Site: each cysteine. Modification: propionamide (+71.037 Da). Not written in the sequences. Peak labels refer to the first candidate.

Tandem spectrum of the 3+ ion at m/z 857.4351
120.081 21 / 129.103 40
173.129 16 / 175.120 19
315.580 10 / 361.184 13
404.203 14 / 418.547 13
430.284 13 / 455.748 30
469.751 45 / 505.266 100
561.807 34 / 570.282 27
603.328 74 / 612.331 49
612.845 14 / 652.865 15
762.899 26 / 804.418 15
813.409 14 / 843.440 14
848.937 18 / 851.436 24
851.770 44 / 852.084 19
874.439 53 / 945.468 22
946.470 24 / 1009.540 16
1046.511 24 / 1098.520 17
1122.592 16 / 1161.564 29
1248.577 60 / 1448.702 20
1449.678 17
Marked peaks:
ion	m/z
y1+	175.120
y4+	430.284
y8+	874.439
y9+	945.468
y10+	1046.511
y11+	1161.564
y12+	1248.577
y14+	1448.702
b4+	570.282
b8++	469.751
b9+	1009.540
b9++	505.266
b10+	1122.592
b10++	561.807
b11++	612.331
b14++	762.899
b15++	813.409
b16++	848.937
b7-H2O++	404.203
b11-H2O++	603.328
b12-H2O++	652.865
b15-H2O++	804.418
precursor-H2O+++	851.436
precursor-NH3+++	851.770
imm F	120.081
y9+ iso1	946.470
Call: RFEHPTGIAITVSDTAGEEEIAAR
Probability: 90%
Alternatives: -
Modifications: none
Calculated monoisotopic mass: 2569.2772 Da
Intensity explained: 80%
Bond coverage: 12 of 23
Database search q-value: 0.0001
From protein: CO-methylating acetyl-CoA synthase corrinoid iron-sulfur protein large subunit (SAMN02745219_00979, A0A1M6DNA6)
Residues: 87-110
Order not shown by the fragments: R1-H4, P5-I8, G17-E20, I21-A23

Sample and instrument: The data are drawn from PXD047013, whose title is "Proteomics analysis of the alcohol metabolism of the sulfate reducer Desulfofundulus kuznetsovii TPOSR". This one is from Desulfofundulus sp. TPOSR. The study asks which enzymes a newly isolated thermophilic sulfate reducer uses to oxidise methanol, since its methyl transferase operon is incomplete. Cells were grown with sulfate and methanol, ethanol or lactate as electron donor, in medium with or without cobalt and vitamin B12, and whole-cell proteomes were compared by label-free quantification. Sample details: strain: TPOSR (DSM 110707); genome: GCF_011393055.1; material: cells; treatment: lactate (20 mM) as electron donor; time: mid-exponential phase. The digesting enzyme was trypsin. Fragmentation was carried out by HCD, with Orbitrap Exploris 480 as the instrument.